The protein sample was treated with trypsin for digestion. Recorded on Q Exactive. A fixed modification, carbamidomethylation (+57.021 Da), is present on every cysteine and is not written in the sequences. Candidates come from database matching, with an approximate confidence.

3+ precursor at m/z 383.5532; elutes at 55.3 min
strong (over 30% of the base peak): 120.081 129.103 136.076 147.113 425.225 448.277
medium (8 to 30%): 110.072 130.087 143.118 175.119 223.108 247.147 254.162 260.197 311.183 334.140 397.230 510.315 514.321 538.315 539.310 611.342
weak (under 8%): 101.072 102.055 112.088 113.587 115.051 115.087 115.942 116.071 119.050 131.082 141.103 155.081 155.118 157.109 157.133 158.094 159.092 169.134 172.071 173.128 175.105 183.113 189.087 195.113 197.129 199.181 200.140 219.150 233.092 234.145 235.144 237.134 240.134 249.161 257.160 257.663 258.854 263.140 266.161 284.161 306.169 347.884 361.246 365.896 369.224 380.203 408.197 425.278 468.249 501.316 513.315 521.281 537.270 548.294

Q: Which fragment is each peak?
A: y_1+ +K 147.11, y_2+ +L 260.20, y_3+ +T 361.25, y_4+ +S 448.28, y_5+ +Y 611.34, b_2+ +RP 254.16, b_3+ +G 311.18, b_4+ +N 425.23, b_5+ +I 538.32, y_1-H2O+ 129.10, y_1-NH3+ 130.09, b_2-NH3+ 237.13, b_4-NH3+ 408.20, b_5-NH3+ 521.28, a_4+ 397.23, a_5+ 510.32, internal-PG 155.08, internal-GN 172.07, internal-ST 189.09, imm. R-NH3 112.09, imm. Y 136.08

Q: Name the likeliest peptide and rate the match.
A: RPGNIYSTLK
Estimated confidence: firm
Other possibilities: nothing close